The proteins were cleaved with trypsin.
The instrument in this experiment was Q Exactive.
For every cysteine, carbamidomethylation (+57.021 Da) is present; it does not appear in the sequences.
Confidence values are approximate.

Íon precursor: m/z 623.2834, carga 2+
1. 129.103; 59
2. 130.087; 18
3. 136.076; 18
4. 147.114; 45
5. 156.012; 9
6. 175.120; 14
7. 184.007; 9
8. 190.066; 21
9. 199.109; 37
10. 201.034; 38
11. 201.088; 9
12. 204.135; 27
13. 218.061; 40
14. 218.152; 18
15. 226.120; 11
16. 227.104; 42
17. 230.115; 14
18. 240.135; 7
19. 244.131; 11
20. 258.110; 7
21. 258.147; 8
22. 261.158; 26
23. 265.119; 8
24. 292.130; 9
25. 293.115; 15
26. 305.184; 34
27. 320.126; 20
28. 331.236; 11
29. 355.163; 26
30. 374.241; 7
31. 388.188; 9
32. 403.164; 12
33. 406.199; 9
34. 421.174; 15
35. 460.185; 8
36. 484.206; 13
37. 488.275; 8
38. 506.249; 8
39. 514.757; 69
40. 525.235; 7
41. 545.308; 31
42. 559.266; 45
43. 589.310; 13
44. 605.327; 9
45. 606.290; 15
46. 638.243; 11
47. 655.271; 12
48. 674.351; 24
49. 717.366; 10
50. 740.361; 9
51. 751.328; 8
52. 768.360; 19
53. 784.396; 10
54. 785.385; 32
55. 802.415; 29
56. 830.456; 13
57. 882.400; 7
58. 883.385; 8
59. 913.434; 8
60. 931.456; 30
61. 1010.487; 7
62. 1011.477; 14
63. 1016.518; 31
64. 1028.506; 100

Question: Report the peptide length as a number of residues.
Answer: Residue count: 11.

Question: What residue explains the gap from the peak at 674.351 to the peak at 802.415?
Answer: The separation is 128.064, consistent with glutamine (Q) at residue mass 128.059.

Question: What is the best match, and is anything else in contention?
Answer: GCPEQEGNLNK
Probability: 0.99

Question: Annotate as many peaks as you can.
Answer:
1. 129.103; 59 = y_1-H2O
2. 130.087; 18 = y_1-NH3
3. 136.076; 18 = n/a
4. 147.114; 45 = y_1
5. 156.012; 9 = n/a
6. 175.120; 14 = n/a
7. 184.007; 9 = n/a
8. 190.066; 21 = a_2
9. 199.109; 37 = internal-PE-CO
10. 201.034; 38 = n/a
11. 201.088; 9 = n/a
12. 204.135; 27 = n/a
13. 218.061; 40 = b_2
14. 218.152; 18 = n/a
15. 226.120; 11 = n/a
16. 227.104; 42 = internal-PE
17. 230.115; 14 = internal-EQ-CO
18. 240.135; 7 = n/a
19. 244.131; 11 = y_2-NH3
20. 258.110; 7 = internal-EQ
21. 258.147; 8 = n/a
22. 261.158; 26 = y_2
23. 265.119; 8 = n/a
24. 292.130; 9 = n/a
25. 293.115; 15 = n/a
26. 305.184; 34 = n/a
27. 320.126; 20 = n/a
28. 331.236; 11 = n/a
29. 355.163; 26 = internal-PEQ
30. 374.241; 7 = y_3
31. 388.188; 9 = n/a
32. 403.164; 12 = n/a
33. 406.199; 9 = n/a
34. 421.174; 15 = n/a
35. 460.185; 8 = n/a
36. 484.206; 13 = internal-PEQE
37. 488.275; 8 = n/a
38. 506.249; 8 = y_9-NH3(2+)
39. 514.757; 69 = y_9(2+)
40. 525.235; 7 = n/a
41. 545.308; 31 = y_5
42. 559.266; 45 = n/a
43. 589.310; 13 = n/a
44. 605.327; 9 = n/a
45. 606.290; 15 = n/a
46. 638.243; 11 = n/a
47. 655.271; 12 = internal-PEQEGN
48. 674.351; 24 = y_6
49. 717.366; 10 = n/a
50. 740.361; 9 = n/a
51. 751.328; 8 = n/a
52. 768.360; 19 = n/a
53. 784.396; 10 = y_7-H2O
54. 785.385; 32 = y_7-NH3
55. 802.415; 29 = y_7
56. 830.456; 13 = n/a
57. 882.400; 7 = n/a
58. 883.385; 8 = n/a
59. 913.434; 8 = y_8-H2O
60. 931.456; 30 = y_8
61. 1010.487; 7 = y_9-H2O
62. 1011.477; 14 = y_9-NH3
63. 1016.518; 31 = n/a
64. 1028.506; 100 = y_9

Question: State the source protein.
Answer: Protein NCA1 (NCA1, Q9M2V1), residues 70 to 80; it is shared, with other genes numbering 2.

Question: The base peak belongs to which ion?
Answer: m/z 1028.506: y_9, the last 9 residues (PEQEGNLNK), charge 1+.

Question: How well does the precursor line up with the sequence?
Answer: The error is +5.4 ppm, given a calculated m/z of 623.2801.